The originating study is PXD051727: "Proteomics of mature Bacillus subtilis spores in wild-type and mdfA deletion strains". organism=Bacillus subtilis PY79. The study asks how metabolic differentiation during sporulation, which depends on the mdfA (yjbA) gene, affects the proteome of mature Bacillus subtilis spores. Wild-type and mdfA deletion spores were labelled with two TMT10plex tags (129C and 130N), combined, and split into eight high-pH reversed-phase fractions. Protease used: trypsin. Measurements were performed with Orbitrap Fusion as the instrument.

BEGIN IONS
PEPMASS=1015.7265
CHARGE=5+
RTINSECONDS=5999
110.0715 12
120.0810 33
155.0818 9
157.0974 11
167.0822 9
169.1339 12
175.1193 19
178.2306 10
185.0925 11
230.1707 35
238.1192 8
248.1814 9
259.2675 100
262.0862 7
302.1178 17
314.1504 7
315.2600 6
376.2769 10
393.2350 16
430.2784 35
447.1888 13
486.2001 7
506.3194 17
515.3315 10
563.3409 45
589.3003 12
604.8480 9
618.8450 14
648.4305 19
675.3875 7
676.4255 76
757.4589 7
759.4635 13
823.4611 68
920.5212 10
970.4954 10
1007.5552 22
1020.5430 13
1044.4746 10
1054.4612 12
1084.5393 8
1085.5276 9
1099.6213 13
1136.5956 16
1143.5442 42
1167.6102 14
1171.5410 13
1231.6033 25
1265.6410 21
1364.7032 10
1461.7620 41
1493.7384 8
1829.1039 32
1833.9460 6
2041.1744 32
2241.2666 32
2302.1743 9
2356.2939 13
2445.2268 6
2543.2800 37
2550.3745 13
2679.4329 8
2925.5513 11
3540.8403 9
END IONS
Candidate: [TMT6plex]-YIGIM[Oxidation]M[Oxidation]NFFGVPSFDGIFVEGHNAEPDK[TMT6plex]AQQIK[TMT6plex]EDAIAR
Confidence in the match: 0.90
Next best: none in contention
Theoretical neutral mass: 5073.5977 Da
Backbone bonds with an ion: 14 of 38
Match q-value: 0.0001
Observed mass: 5073.596 Da
Residues the ladder does not order: F9-V11, P12-N23, A24-E25, P26-D27, K28-D35, A36-A38
Explained peaks: 110.0715 [immonium H]; 120.0810 [immonium F]; 175.1193 [y1]; 230.1707 [tag ion]; 393.2350 [b1]; 430.2784 [y4]; 447.1888 [int PSFD]; 506.3194 [b2]; 563.3409 [b3]; 648.4305 [a4]; 676.4255 [b4]; 759.4635 [b5-CH4SO]; 823.4611 [b5]; 970.4954 [b6]; 1020.5430 [b7-CH4SO]; 1084.5393 [b7]; 1167.6102 [b8-CH4SO]; 1231.6033 [b8]; 1829.1039 [y12]; 2041.1744 [y14]; 2241.2666 [y16]; 3540.8403 [y28]